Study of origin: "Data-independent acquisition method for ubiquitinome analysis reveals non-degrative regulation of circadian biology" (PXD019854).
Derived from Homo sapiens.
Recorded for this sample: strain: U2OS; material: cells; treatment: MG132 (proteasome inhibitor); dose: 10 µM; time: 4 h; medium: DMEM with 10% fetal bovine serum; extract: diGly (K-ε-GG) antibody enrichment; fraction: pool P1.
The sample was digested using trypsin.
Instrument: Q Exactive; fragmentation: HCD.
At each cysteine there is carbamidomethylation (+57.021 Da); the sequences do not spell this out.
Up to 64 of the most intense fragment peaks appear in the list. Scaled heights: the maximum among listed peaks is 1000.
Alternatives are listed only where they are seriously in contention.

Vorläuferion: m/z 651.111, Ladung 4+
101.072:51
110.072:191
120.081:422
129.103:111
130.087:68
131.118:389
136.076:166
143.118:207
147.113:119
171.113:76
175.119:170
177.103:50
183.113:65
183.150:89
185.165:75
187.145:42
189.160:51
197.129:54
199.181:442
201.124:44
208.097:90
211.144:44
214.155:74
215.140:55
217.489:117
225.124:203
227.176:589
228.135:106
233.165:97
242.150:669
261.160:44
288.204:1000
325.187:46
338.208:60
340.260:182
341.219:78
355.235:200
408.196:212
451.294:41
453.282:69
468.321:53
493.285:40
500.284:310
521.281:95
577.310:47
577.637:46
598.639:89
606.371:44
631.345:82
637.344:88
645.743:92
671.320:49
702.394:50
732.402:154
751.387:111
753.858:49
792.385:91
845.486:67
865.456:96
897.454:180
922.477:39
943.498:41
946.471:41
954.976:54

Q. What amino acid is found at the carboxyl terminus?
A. Arginine, R.

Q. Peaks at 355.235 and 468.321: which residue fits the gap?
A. The residue matching the gap of 113.086 is leucine or isoleucine (L/I), residue mass 113.084.

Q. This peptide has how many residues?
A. Residue count: 21.

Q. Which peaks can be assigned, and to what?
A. 175.119 y1 | 288.204 y2 | 500.284 y4 | 637.344 y5 | 751.387 y6 | 671.320 y11^2 | 792.385 y12^2 | 897.454 y14^2 | 598.639 y14^3 | 242.150 b2 | 355.235 b3 | 468.321 b4 | 865.456 y14-CH4SO^2 | 225.124 b2-NH3 | 338.208 b3-NH3 | 451.294 b4-NH3 | 214.155 a2 | 183.150 PL-CO internal | 199.181 LL-CO internal | 211.144 PL internal | 227.176 LL internal | 228.135 LN internal | 325.187 LNP internal | 340.260 LLL internal | 341.219 LLN internal | 453.282 PLK(gg) internal | 101.072 imm. Q | 110.072 imm. H

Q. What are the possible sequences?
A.
- LQLLLLNPLK(gg)EM(ox)SNINHPDIR, near certain

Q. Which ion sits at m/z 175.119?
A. m/z 175.119 corresponds to y1, i.e. the last residue (R), charge 1+.

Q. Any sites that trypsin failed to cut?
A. There are none.

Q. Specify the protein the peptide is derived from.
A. Protein MON2 homolog (MON2, Q7Z3U7), residues 861 to 881.